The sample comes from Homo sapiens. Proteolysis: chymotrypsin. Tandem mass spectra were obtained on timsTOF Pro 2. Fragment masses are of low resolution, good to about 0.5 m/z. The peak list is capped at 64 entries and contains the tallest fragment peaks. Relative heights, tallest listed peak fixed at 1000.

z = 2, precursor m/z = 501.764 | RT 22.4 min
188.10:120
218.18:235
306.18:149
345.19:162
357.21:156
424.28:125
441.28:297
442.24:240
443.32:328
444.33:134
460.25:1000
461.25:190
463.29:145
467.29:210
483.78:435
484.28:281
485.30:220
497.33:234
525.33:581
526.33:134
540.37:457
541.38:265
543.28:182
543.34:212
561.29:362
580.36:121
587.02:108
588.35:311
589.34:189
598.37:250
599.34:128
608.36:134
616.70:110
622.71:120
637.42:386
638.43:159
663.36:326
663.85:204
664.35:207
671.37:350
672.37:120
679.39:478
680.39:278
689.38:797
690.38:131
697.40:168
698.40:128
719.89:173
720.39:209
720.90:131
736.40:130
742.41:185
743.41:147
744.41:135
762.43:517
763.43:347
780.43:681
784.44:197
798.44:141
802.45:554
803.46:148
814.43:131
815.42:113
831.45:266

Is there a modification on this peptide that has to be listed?
None to report.

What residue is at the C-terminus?
The residue is tryptophan (W).

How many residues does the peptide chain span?
9 residues in total.

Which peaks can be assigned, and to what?
306.18 [y2 +TW], 460.25 [y4 +PG], 561.29 [y5 +T], 689.38 [y6 +K], 802.45 [y7 +L], 543.34 [b5], 697.40 [b7 +PG], 798.44 [b8 +T], 784.44 [y7-H2O], 424.28 [b4-H2O], 525.33 [b5-H2O], 679.39 [b7-H2O], 780.43 [b8-H2O], 345.19 [y3-H2O or y6^2], 461.25 [y4 isotope], 690.38 [y6 isotope], 803.46 [y7 isotope]

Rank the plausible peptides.
EALKTPGTW [99%]

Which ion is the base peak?
Ion y4 is the peak at m/z 460.25: the last 4 residues (PGTW), charge 1+.

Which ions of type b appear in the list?
b5, b7 and b8.

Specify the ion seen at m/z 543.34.
The signal at m/z 543.34 corresponds to b5, namely the first 5 residues (EALKT), charge 1+.

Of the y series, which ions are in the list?
y2, y4, y5, y6 and y7.